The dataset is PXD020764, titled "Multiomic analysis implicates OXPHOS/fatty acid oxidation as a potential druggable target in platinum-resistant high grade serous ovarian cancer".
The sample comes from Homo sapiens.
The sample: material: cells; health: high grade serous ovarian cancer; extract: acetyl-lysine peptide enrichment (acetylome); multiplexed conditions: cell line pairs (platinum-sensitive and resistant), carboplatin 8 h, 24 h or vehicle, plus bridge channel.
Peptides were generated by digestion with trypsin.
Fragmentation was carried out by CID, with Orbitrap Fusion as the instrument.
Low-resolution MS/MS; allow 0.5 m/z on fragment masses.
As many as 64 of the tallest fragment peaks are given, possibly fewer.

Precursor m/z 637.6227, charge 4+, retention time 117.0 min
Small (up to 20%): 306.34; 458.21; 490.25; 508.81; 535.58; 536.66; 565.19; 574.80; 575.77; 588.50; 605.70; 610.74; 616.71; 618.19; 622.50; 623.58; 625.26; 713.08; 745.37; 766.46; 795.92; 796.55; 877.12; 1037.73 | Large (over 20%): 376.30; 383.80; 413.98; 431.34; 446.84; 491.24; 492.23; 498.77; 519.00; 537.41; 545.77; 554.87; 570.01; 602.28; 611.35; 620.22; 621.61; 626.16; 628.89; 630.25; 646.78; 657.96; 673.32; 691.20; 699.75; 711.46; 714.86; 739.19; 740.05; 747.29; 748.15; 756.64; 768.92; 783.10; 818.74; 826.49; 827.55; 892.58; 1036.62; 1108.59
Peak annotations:
  630.25 y5
  826.49 y7 +PV
  739.19 y13^2+
  783.10 y14^2+ +S
  818.74 y15^2+ +A
  458.21 b2 +(+229.16)-EV
  713.08 b5 +PAS
  699.75 b12^2+
  756.64 b13^2+ +L
  795.92 b14-18^2+
  626.16 b4 or y11^2+
  1036.62 y9 or y20-18^2+
  827.55 y7 M+1
Leading candidate: (+229.16)-EVPASAQASGK(+42.01)TLPIPVQITLR - 0.99
Mods: a TMT 6/10/11-plex tag on the N-terminus and acetylation on K11
Chemical formula: C111[13C]4H196N29[15N]O34
Precursor mass error: -0.7 ppm
Share of listed intensity explained: 18%
Cleavages seen: 9 of 21
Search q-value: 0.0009
Taxon: Homo sapiens
Neutral mass: 2546.462 Da